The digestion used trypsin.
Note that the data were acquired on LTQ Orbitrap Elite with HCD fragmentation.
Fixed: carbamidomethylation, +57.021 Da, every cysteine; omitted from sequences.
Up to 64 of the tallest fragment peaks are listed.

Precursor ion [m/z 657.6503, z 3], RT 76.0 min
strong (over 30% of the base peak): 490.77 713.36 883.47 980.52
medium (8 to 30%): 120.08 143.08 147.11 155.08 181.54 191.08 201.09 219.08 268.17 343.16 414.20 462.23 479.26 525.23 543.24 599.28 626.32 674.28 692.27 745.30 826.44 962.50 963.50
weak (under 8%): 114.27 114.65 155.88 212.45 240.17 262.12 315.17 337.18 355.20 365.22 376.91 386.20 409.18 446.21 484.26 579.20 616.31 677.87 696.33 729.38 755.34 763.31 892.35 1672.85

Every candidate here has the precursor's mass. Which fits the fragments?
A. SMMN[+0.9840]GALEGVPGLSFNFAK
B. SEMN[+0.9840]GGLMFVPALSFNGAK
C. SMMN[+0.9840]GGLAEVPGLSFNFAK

Answer: C
Matches among the b and y ions: 11 for A, 1 for B and 14 for C.

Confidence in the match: probable, 95%
Peak identities: y1 at 147.11 | y3 at 365.22 | y4 at 479.26 | y5 at 626.32 | y6 at 713.36 | y7 at 826.44 | y8 at 883.47 | y9 at 980.52 | y9++ at 490.77 | b2 at 219.08 | b6 at 579.20 | b7 at 692.27 | b8 at 763.31 | b9 at 892.35 | y4-NH3 at 462.23 | y6-NH3 at 696.33 | y9-H2O at 962.50 | y9-NH3 at 963.50 | b8-H2O at 745.30 | a2 at 191.08 | PG internal at 155.08 | AE internal at 201.09 | FN internal at 262.12 | PGL internal at 268.17 | N[+0.9840]GGL internal at 343.16 | FNF internal at 409.18 | PGLSFN internal at 616.31 | immonium F at 120.08